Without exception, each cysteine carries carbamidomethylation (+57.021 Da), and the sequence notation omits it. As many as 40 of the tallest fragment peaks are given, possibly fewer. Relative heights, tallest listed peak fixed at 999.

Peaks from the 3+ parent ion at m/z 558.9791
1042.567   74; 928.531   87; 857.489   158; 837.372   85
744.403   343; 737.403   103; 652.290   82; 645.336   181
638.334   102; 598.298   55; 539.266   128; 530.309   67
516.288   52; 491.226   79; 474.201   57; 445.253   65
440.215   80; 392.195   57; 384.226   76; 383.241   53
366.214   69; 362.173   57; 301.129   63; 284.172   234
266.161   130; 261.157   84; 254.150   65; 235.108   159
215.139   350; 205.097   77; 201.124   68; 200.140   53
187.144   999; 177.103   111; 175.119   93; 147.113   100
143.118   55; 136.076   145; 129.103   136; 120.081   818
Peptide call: TLITGFNAIVDFVHK
Probability: 99%
Elemental formula: C79H123N19O21 | Calculated mass: 1673.9141 Da | Precursor error: +0.8 ppm | Explained intensity: 69% | Cleavages seen: 10 of 14 | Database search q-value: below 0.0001 | Residues whose order the peaks leave open: T1-L2, I3-F6
Peak identities:
* 120.081 = immonium F
* 129.103 = y1-18
* 147.113 = y1
* 177.103 = internal GF-28
* 187.144 = a2
* 205.097 = internal GF
* 215.139 = b2
* 266.161 = y2-18
* 284.172 = y2
* 362.173 = internal VDF
* 366.214 = y3-17
* 383.241 = y3
* 530.309 = y4
* 645.336 = y5
* 744.403 = y6
* 857.489 = y7
* 928.531 = y8
* 1042.567 = y9
Probably co-isolated: QVGVPLDNIVVFMNK/3 at m/z 558.31, with y2 261.157, b4 384.226, y3 392.195, y4 539.266, y5 638.334, y6 737.403

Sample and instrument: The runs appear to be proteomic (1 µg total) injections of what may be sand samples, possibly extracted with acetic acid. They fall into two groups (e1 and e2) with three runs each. Proteins were proteolysed with trypsin. Fragmentation was carried out by HCD.